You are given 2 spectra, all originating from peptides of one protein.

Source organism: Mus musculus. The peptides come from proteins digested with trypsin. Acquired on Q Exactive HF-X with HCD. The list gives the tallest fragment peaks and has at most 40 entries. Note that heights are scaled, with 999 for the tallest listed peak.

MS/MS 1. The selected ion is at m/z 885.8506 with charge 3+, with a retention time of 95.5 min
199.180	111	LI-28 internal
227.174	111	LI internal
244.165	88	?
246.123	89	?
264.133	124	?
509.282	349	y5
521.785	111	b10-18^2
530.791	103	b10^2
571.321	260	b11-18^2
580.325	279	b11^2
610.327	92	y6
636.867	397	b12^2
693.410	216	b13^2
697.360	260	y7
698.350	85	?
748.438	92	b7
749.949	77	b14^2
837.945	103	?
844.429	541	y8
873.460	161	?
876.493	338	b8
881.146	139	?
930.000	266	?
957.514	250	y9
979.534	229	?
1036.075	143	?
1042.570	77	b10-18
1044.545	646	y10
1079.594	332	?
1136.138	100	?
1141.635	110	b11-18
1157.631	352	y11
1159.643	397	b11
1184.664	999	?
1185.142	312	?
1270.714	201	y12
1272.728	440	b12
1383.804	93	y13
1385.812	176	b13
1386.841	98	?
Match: VLIEHGVQPSVIILLSLFSTPHGAK (confidence 90%)

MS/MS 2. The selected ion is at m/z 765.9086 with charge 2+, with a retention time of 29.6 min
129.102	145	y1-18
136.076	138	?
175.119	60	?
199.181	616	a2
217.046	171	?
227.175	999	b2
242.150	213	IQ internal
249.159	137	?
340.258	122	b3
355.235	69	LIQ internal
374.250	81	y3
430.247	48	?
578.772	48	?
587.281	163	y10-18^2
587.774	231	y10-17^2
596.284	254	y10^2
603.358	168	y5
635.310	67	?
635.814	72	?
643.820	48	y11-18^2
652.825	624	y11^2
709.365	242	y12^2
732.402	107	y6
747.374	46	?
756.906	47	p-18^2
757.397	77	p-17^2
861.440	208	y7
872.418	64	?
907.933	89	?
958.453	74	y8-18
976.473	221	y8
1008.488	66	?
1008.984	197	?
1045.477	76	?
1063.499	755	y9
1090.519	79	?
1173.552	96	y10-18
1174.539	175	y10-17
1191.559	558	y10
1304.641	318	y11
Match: ILIQSDEETQRAK (confidence 99%)

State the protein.
Uracil phosphoribosyltransferase homolog (Uprt, B1AVZ0).

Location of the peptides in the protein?
ILIQSDEETQRAK (208-220), VLIEHGVQPSVIILLSLFSTPHGAK (254-278).

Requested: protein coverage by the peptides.
They cover 12% of the protein, 38 of its 310 residues.